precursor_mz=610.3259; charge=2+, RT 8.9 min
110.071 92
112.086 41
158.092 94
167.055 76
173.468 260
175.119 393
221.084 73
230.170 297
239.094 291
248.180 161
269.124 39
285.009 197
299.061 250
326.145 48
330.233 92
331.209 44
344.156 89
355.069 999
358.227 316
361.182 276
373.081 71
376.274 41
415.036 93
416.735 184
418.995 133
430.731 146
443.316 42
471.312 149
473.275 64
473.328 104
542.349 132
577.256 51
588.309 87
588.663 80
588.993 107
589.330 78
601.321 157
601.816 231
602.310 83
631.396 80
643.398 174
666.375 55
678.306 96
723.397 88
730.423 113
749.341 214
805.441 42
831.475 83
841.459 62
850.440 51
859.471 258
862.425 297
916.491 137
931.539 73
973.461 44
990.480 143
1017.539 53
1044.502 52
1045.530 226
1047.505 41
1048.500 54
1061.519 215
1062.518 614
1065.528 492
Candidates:
  (+229.16)-QLATSEGER (firm, 99%)
Elemental formula: C47[13C]4H87N14[15N]O19; Precursor mass error: -2.8 ppm; Intensity explained: 41%; Cleavages seen: 8 of 8; Protein: Putative calcium ion binding protein (CTHT_0015240, G0S1Y0); Measured neutral mass: 1218.637 Da
Identified fragments: 112.086 -> R-NH3 immonium, 158.092 -> y1-NH3, 175.119 -> y1, 230.170 -> tag ion, 330.233 -> a1, 344.156 -> y3-NH3, 358.227 -> b1, 361.182 -> y3, 443.316 -> a2, 471.312 -> b2, 542.349 -> b3, 577.256 -> y5, 601.321 -> precursor-H2O++, 601.816 -> precursor-NH3++, 643.398 -> b4, 678.306 -> y6, 730.423 -> b5, 749.341 -> y7, 831.475 -> a6, 841.459 -> b6-H2O, 859.471 -> b6, 862.425 -> y8, 916.491 -> b7, 1017.539 -> a8, 1045.530 -> b8

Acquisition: This one is from Thermochaetoides thermophila. Conditions of this sample: strain: CGMCC 3.17990; material: mycelium; medium: CCM medium; time: 3 days growth; temperature: 30, 50 and 55 °C mixed in one TMT set; fraction: 2. Proteins were proteolysed with trypsin. Peptides were fragmented with HCD and the spectra were recorded on Q Exactive Plus.